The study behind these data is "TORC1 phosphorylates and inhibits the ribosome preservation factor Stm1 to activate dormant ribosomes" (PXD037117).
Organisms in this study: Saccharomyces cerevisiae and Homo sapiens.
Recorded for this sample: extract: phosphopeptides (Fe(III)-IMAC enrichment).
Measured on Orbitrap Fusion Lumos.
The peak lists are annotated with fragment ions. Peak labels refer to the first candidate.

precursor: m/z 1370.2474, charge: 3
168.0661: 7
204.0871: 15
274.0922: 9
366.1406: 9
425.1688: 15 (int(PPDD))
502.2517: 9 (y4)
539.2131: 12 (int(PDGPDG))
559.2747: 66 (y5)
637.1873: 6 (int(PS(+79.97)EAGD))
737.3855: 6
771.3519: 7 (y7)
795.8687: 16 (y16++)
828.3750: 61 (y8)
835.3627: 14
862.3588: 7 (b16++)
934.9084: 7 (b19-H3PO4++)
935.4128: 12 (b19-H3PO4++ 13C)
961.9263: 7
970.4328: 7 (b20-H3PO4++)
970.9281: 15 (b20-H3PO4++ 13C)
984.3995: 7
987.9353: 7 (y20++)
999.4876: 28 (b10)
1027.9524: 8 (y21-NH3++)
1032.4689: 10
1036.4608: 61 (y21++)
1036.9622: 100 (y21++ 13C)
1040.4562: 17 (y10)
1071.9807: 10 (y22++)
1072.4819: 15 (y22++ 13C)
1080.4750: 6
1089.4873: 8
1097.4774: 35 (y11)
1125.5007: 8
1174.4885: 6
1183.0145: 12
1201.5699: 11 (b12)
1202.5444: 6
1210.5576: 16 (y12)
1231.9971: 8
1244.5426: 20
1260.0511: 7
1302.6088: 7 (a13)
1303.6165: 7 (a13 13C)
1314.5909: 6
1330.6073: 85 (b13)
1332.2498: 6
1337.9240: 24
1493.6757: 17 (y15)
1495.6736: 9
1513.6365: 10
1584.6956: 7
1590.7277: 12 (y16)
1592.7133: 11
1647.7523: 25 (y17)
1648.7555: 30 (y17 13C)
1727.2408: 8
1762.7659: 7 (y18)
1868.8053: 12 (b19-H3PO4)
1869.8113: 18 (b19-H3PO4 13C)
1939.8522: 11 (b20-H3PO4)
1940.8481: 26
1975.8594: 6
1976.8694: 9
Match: KEELRGGGGDMAEPS(+79.97)EAGDAPPDDGPPGELGPDGPDGPEEK [0.99]
PTMs: phosphorylation on S15
Chemical formula: C166H255N46O72PS
Intensity explained: 73%